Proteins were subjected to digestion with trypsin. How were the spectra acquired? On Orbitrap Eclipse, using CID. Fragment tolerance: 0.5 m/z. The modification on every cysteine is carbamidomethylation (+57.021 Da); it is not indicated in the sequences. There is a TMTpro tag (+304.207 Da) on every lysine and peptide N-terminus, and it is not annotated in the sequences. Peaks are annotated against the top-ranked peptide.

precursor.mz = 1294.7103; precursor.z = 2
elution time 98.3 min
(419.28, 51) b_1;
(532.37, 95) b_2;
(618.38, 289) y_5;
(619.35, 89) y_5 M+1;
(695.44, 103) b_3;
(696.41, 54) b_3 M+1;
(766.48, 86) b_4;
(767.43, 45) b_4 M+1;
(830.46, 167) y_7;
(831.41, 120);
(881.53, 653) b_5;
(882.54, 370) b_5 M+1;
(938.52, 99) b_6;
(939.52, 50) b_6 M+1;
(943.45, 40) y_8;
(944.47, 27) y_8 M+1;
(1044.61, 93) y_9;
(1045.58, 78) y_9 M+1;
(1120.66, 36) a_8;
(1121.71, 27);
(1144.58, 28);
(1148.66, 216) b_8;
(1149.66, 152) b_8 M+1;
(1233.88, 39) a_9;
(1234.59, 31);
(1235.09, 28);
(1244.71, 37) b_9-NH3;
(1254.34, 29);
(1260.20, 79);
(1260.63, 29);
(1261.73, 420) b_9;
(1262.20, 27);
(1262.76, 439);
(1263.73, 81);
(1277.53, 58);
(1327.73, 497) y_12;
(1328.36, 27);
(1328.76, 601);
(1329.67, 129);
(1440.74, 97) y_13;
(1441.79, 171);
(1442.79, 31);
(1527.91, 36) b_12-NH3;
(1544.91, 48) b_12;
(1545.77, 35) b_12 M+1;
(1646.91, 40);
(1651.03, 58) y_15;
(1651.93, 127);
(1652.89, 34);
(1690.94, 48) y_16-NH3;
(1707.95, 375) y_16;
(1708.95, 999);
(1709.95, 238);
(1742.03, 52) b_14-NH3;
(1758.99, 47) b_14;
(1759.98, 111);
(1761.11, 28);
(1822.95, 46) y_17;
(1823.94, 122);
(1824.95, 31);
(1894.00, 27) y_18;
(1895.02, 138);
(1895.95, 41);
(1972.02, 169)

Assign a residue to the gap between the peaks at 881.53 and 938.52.
Observed 56.99, residue mass 57.02, matched to glycine (G).

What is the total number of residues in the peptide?
The peptide has 21 residues.

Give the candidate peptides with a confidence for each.
NIYADGPILPSVTLPDGTVWR, 99%

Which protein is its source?
Putative secreted alkaline phosphatase (KY5_0421, A0A291Q135), residues 190 to 210.

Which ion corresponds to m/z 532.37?
mz=532.37; ion=b_2; description=the first 2 residues (NI), charge 1+